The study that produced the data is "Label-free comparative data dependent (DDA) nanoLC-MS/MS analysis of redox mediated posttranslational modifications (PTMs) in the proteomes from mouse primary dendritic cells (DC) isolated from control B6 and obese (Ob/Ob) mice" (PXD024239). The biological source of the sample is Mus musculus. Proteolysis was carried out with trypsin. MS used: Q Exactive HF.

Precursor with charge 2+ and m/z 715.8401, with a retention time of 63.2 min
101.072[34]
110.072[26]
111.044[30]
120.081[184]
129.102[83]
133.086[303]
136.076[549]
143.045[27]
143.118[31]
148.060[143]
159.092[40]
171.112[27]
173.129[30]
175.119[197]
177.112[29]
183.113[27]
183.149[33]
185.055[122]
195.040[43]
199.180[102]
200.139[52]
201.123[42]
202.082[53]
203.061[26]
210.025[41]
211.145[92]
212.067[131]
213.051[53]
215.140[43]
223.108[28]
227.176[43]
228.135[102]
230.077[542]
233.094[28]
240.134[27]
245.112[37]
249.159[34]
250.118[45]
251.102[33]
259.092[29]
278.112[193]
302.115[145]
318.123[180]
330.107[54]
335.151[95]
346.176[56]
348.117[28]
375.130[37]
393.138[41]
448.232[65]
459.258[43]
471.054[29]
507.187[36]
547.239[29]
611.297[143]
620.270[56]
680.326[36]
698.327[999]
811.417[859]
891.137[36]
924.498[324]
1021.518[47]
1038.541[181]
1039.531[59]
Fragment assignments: 175.12 (y1) | 335.15 (y2) | 448.23 (y3) | 611.30 (y4) | 698.33 (y5) | 811.42 (y6) | 924.50 (y7) | 1038.54 (y8) | 230.08 (b2) | 393.14 (b3) | 507.19 (b4) | 620.27 (b5) | 318.12 (y2-NH3) | 680.33 (y5-H2O) | 1021.52 (y8-NH3) | 212.07 (b2-H2O) | 213.05 (b2-NH3) | 375.13 (b3-H2O) | 202.08 (a2) | 173.13 (internal-LS-CO) | 183.11 (internal-LS-H2O) | 199.18 (internal-LL-CO) | 200.14 (internal-NL-CO) | 201.12 (internal-LS) | 223.11 (internal-SY-CO) | 227.18 (internal-LL) | 228.14 (internal-NL) | 233.09 (internal-SY-H2O) | 250.12 (internal-NY-CO) | 251.10 (internal-SY) | 278.11 (internal-NY) | 136.08 (imm Y)
First choice: DNYNLLSYIC(cam)R
Chance of being right: 0.99
Close rivals: none found
Explained intensity: 73%
Bonds covered: 9 of 10
Source protein: Rho GTPase-activating protein 25 (Arhgap25, Q8BYW1)
Location: 284-294
Organism: Mus musculus
Neutral mass: 1429.666 Da
Stretches of unproven order: D1-N2